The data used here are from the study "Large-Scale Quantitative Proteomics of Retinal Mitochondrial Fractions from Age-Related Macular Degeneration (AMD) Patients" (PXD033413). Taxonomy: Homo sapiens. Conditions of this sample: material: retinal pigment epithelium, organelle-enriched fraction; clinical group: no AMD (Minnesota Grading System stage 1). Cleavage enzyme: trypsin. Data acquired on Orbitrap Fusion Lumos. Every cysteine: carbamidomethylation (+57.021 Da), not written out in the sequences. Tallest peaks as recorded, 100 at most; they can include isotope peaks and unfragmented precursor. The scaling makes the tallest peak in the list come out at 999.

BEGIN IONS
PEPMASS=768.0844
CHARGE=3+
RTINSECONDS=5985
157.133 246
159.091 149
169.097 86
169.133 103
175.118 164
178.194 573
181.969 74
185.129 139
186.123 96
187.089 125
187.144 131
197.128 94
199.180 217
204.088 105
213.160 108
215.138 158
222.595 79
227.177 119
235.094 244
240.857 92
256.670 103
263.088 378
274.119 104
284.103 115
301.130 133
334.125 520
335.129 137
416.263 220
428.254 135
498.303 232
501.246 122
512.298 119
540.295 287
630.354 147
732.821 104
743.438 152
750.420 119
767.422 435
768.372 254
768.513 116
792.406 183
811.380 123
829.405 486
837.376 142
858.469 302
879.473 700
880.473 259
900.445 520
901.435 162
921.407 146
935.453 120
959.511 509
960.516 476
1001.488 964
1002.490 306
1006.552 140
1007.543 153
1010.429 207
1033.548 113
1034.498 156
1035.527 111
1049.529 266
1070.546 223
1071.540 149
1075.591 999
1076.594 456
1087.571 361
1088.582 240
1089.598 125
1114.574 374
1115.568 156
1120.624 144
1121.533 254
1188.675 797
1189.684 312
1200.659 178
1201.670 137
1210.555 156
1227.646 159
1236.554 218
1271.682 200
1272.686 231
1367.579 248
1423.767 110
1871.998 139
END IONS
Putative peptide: ALAFHPIEPVLITASEDHTLK, probability 0.99
Mods: none; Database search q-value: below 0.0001; Organism: Homo sapiens; Neutral mass: 2301.231 Da
Matched peaks: a2 at 157.13, b2 at 185.13, y4 at 498.30, y9++ at 501.25, a5 at 512.30, b5 at 540.30, b7 at 750.42, y7-H2O at 811.38, y7 at 829.41, b8 at 879.47, b8 isotope at 880.47, y8 at 900.45, y9 at 1001.49, y9 isotope at 1002.49, b10 at 1075.59, b10 isotope at 1076.59, y10 at 1114.57, y10 isotope at 1115.57, b11 at 1188.68, b11 isotope at 1189.68, y11 at 1227.65, y13 at 1423.77
Further peaks fit a co-eluting peptide: MMALQTDIVDLQR/2 at m/z 767.39, with y1 at 175.12, b2 at 263.09, b3 at 334.13, y3 at 416.26, y5 at 630.35, y6 at 743.44, y7 at 858.47, y8 at 959.51, y9 at 1087.57, y10 at 1200.66